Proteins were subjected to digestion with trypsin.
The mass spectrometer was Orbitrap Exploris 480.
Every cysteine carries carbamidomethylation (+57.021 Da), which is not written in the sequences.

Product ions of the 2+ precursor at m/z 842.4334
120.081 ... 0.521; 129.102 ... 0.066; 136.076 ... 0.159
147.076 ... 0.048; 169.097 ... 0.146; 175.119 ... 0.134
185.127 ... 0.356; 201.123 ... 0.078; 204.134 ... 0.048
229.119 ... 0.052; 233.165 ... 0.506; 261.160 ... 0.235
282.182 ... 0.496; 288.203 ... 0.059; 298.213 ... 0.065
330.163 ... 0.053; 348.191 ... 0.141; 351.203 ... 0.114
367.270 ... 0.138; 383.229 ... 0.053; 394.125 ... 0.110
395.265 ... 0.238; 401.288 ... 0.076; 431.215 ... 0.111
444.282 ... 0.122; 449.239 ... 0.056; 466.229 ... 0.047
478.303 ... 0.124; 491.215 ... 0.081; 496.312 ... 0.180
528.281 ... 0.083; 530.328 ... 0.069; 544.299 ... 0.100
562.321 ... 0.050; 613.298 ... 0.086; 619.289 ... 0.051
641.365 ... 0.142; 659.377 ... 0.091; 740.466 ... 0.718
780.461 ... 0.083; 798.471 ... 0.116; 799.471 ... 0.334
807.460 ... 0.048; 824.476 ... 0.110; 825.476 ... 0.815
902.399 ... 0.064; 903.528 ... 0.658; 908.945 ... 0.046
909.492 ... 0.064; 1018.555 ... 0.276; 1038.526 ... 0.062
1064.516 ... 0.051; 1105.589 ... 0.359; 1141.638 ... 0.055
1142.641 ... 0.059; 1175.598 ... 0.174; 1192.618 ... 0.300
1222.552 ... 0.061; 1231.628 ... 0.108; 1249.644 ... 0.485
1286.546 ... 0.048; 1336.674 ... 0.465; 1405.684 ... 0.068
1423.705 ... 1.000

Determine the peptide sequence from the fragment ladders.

The precursor m/z of 842.4334 at charge 2+ translates to a neutral mass of 1682.852 Da.

y series, read from the C-terminus, starting from water plus a proton (19.018):
y1 175.119: +156.101 = R
y2 288.203: +113.084 = L/I
y3 401.288: +113.085 = L/I
y4 530.328: +129.040 = E
y6 740.466: +210.138 = a gap that could be L/I + P
y7 903.528: +163.062 = Y
y8 1018.555: +115.027 = D
y9 1105.589: +87.034 = S
y10 1192.618: +87.029 = S
y11 1249.644: +57.026 = G
y12 1336.674: +87.030 = S
y13 1423.705: +87.031 = S
From the final y ion to the whole peptide (MH+): 260.15 = a gap that could be F + L/I

For the b series, read from the N-terminus and start from a proton (1.007):
b2 261.160: +260.153 = a gap that could be F + L/I
b3 348.191: +87.031 = S

That gives [gap 260.153]SSGSSDY[gap 210.138]ELLR; these steps do not settle the rest. Read L as L or I.

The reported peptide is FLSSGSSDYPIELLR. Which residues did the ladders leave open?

Gap 260.153 -> FL (260.152)
Gap 210.138 -> PI (210.137)
The whole peptide comes to 1682.852 Da, against 1682.852 measured.

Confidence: 0.99
Interpreted peaks: 175.12 = y1, 288.20 = y2, 401.29 = y3, 530.33 = y4, 740.47 = y6, 903.53 = y7, 1018.56 = y8, 1105.59 = y9, 1192.62 = y10, 1249.64 = y11, 1336.67 = y12, 1423.71 = y13, 261.16 = b2, 348.19 = b3, 1175.60 = y10-NH3, 1231.63 = y11-H2O, 1405.68 = y13-H2O, 233.17 = a2, 201.12 = LS internal, 120.08 = immonium F, 136.08 = immonium Y